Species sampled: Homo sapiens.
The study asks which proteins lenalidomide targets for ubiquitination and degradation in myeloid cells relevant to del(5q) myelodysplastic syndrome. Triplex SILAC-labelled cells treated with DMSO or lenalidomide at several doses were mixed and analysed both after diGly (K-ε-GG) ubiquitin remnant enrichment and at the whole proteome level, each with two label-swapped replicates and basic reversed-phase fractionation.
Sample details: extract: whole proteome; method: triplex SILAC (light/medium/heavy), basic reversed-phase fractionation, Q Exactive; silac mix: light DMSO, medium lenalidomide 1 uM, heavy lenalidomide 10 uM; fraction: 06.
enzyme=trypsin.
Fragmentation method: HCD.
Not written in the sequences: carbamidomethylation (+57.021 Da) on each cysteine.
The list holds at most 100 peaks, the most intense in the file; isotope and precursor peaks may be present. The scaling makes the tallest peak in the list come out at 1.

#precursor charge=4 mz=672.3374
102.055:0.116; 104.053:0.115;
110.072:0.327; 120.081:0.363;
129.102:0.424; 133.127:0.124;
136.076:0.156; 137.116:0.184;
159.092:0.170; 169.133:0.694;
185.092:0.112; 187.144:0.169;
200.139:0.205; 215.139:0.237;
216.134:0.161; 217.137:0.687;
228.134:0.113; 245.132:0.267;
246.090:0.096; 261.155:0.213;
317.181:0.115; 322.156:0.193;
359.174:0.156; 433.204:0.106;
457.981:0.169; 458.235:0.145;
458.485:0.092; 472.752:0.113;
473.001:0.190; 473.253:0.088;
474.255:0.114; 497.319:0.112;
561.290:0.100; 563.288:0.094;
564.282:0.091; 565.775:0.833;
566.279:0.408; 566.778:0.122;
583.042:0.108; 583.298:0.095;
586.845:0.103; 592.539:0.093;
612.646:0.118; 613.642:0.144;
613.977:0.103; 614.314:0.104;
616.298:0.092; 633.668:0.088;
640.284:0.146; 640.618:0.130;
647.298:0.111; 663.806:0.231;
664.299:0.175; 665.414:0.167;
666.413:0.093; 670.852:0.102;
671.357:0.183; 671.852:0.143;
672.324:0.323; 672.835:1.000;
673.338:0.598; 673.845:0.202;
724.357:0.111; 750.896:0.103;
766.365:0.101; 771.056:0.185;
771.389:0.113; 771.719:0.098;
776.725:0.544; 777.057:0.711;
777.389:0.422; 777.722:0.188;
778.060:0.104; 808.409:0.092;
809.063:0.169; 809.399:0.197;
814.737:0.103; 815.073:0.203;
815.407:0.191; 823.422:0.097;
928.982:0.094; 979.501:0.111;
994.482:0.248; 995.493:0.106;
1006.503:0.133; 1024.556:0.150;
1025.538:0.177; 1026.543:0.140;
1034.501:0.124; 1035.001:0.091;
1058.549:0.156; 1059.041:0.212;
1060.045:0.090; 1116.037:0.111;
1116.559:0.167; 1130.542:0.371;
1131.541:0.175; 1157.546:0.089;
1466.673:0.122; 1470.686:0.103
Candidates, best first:
* LMNPDGTTLQDGRHDLVVYKGDNK [0.99]
Calculated mass: 2685.3181 Da
Share of listed intensity explained: 32%
Protein: Dedicator of cytokinesis protein 5 (DOCK5, Q9H7D0)
Residues: 554-577
Measured neutral mass: 2685.320 Da
Interpreted peaks: 104.053 = imm. M, 110.072 = imm. H, 129.102 = y1-H2O, 136.076 = imm. Y, 217.137 = a2, 245.132 = b2, 261.155 = y2, 359.174 = b3, 433.204 = y4, 561.290 = y5, 724.357 = y6, 750.896 = y13²⁺, 771.056 = b21³⁺, 771.389 = b21³⁺ isotope, 771.719 = b21³⁺ 2nd isotope, 776.725 = y21³⁺, 777.057 = y21³⁺ isotope, 777.389 = y21³⁺ 2nd isotope, 777.722 = y21³⁺ 3rd isotope, 808.409 = y14²⁺, 814.737 = y22³⁺, 815.073 = y22³⁺ isotope, 815.407 = y22³⁺ 2nd isotope, 823.422 = y7, 928.982 = y16²⁺, 979.501 = y17²⁺, 1058.549 = y19²⁺, 1116.037 = y20²⁺